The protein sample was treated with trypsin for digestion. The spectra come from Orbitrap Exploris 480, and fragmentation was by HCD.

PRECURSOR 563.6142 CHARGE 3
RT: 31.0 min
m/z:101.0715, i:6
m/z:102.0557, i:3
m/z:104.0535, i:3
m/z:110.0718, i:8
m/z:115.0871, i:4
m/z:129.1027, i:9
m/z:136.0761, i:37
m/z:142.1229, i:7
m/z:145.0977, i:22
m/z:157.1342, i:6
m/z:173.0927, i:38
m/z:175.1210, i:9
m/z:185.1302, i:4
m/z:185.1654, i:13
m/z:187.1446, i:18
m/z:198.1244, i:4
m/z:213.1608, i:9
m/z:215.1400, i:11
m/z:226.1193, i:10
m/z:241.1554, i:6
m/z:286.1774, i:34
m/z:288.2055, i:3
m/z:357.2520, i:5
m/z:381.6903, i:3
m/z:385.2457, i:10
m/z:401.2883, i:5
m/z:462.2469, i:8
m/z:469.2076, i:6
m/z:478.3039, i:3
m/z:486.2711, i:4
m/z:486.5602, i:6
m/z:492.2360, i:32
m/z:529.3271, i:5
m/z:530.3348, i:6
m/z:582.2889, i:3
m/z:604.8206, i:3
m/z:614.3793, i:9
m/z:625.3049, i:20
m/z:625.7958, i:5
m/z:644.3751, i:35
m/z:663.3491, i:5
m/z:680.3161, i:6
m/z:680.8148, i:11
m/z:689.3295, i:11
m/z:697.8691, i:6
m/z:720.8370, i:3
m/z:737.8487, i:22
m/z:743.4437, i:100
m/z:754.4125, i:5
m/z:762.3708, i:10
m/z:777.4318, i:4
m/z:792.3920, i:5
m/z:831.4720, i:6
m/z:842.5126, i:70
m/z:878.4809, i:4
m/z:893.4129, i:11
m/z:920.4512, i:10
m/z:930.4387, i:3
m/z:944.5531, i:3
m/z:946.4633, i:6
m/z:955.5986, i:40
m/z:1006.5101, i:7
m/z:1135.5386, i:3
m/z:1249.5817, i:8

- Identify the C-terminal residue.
  The residue is arginine (R).

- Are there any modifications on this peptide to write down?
  Negative.

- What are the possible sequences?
  ITPQNEIMHYWTR (prob. 99%)

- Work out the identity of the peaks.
  imm. Y 136.0761
y11(3+) 492.2360
y11(2+) 737.8487
y4 625.3049
a2 187.1446
y10-17(2+) 680.8148
b2 215.1400
y6 893.4129
y10(2+) 689.3295
y5 762.3708
y1 175.1210
y9 1249.5817
imm. H 110.0718
y3 462.2469
y7 1006.5101
y10-18(2+) 680.3161
imm. Q 101.0715
int(PQNE) 469.2076
int(PQNEI) 582.2889
imm. E 102.0557
imm. M 104.0535
y5(2+) 381.6903
y8 1135.5386